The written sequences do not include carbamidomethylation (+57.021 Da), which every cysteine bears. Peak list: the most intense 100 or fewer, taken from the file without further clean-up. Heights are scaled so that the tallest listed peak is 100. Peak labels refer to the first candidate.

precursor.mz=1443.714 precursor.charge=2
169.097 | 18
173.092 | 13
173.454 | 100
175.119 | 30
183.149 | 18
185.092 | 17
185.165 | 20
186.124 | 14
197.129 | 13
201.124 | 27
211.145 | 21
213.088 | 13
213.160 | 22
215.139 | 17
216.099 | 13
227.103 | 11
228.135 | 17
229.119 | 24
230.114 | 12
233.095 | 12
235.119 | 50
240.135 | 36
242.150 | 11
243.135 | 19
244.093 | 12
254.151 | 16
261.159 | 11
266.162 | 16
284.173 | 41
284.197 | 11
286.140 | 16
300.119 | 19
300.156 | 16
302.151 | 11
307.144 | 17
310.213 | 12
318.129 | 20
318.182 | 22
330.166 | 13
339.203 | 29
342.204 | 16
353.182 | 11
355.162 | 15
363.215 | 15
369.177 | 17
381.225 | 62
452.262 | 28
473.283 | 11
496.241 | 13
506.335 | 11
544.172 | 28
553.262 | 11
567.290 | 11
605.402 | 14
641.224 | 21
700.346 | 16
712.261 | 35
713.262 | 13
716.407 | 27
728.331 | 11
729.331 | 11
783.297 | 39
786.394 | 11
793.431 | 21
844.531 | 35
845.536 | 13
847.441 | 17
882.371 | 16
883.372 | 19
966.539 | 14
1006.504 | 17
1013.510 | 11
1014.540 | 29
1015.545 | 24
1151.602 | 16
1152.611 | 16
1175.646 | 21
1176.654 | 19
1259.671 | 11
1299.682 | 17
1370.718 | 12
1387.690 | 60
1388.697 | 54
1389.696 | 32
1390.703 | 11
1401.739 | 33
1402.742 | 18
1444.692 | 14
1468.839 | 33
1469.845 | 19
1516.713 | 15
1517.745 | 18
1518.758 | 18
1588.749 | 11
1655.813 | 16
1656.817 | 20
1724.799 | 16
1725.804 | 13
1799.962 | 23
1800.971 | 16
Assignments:
y(2)-H2O 266.16
y(2) 284.17
b(3) 318.18
y(3)-H2O 363.22
y(3) 381.23
y(4) 452.26
y(5) 567.29
b(7) 716.41
b(8) 847.44
y(9)-NH3 1006.50
b(12) 1299.68
b(13) 1370.72
y(13) 1516.71
y(15) 1724.80
y(15) M+1 1725.80
Hits:
1. FGIVEGLMTTIHAYTNDQNTLDAPHK [0.90]
PTMs: none
Theoretical neutral mass: 2885.4018 Da
Bond coverage: 10 of 25
From protein: Glyceraldehyde-3-phosphate dehydrogenase (gap, D5RAR0)
Residues: 167-192
Neutral mass: 2885.413 Da
Order taken from the database: F1-I3, V4-L7, T9-I11, Y14-L21, H25-K26

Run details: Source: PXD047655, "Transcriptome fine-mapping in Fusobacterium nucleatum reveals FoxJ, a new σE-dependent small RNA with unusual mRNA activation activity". Origin (species): Fusobacterium nucleatum subsp. nucleatum ATCC 23726. Conditions of this sample: strain: ATCC 23726; material: cells; genome: NZ_CP028109.1. The digesting enzyme was trypsin. For these measurements the instrument was Orbitrap Fusion and fragmentation was done by HCD.